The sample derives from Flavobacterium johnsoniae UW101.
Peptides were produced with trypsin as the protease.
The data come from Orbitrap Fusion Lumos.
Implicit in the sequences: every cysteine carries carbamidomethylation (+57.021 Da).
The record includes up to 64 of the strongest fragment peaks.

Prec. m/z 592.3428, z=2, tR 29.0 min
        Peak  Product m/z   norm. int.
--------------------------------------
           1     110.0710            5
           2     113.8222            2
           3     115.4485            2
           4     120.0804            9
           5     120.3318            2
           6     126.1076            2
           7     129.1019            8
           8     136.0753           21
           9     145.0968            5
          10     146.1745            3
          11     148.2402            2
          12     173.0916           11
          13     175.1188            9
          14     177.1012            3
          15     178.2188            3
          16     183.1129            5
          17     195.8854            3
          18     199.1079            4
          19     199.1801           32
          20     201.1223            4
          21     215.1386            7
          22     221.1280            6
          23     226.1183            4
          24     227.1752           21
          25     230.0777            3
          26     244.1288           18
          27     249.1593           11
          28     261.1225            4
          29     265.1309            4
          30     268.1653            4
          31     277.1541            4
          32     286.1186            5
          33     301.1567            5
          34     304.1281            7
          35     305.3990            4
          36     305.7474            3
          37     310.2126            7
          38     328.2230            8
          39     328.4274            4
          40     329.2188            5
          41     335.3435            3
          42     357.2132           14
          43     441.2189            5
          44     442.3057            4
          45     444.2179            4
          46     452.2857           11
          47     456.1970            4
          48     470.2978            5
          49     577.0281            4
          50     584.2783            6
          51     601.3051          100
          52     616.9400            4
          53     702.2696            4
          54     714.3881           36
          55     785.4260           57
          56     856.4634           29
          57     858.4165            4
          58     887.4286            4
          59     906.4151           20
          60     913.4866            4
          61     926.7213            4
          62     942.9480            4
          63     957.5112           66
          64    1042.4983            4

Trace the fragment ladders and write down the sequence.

A precursor at m/z 592.3428 with charge 2+ means a neutral mass of 1182.671 Da.

Series: y; read from: C-terminus; start: water plus a proton (19.018):
y1 175.1188: +156.1010 = R
y 601.3051: +426.1863 = an unread stretch
y 714.3881: +113.0830 = L/I
y 785.4260: +71.0379 = A
y 856.4634: +71.0374 = A
y 957.5112: +101.0478 = T
Last y ion to MH+: 226.17 = tentatively L/I + L/I

Beginning at a proton (1.007), read the b ions from the N-terminus:
b2 227.1752: +226.1679 = tentatively L/I + L/I
b3 328.2230: +101.0478 = T
b5 470.2978: +142.0748 = tentatively A + A

These singly charged ions give only part of the sequence: [226.1679]TAAL[426.1863]R. L = Leu or Ile.

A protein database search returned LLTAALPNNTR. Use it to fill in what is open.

LL accounts for the 226.1679 gap (calc. 226.168).
PNNT accounts for the 426.1863 gap (calc. 426.186).
The whole peptide comes to 1182.672 Da, against 1182.671 measured.

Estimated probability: 99%
Assigned peaks: {"y1": 175.1188, "y5": 601.3051, "y5^2+": 301.1567, "y6": 714.3881, "y7": 785.4260, "y8": 856.4634, "y9": 957.5112, "b2": 227.1752, "b3": 328.2230, "b5": 470.2978, "y5-NH3": 584.2783, "b3-H2O": 310.2126, "b5-H2O": 452.2857, "a2": 199.1801, "a5": 442.3057, "internal-TA-CO": 145.0968, "internal-TA": 173.0916, "internal-LT": 215.1386, "internal-TAA-H2O": 226.1183, "internal-TAA": 244.1288, "internal-LTAA": 357.2132}